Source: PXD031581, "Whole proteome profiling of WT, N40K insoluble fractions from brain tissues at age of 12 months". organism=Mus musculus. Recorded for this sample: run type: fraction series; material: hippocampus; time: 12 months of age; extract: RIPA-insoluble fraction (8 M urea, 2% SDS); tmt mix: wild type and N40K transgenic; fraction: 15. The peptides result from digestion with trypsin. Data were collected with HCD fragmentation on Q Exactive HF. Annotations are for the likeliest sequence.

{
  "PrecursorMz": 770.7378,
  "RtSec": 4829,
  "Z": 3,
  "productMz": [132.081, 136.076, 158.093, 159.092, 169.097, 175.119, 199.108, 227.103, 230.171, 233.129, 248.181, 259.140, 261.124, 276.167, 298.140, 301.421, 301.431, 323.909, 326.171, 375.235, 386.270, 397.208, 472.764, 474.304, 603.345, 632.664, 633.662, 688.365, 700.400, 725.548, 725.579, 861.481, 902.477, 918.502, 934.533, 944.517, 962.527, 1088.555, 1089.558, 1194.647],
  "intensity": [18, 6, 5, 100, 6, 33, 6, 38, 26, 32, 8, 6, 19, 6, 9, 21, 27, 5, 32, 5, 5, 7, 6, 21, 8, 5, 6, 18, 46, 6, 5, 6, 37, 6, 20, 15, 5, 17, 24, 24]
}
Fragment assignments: 136.076 imm Y, 158.093 y1-17, 159.092 imm W, 169.097 int(AP), 175.119 y1, 199.108 int(TP), 227.103 int(PE), 230.171 cleaved tag, 233.129 int(PY-28), 259.140 y2-17, 261.124 int(PY), 276.167 y2, 298.140 int(APE), 326.171 int(PEV), 375.235 y3, 386.270 b1, 397.208 int(APEV), 472.764 b7-18(2+), 474.304 y4, 603.345 y5, 688.365 b4-17, 700.400 y6, 861.481 b6, 902.477 y8, 934.533 a7, 944.517 b7-18, 962.527 b7, 1088.555 y9
Top hit: [+229.1629]-RSTMVGTPYWMAPEVVTR, confident, 99%
Elemental formula: C100[13C]4H165N26[15N]O28S2; Calculated monoisotopic mass: 2309.1863 Da; Precursor mass error: +2.3 ppm; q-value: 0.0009; Residues whose order the peaks leave open: S2-G6, P8-Y9, M11-A12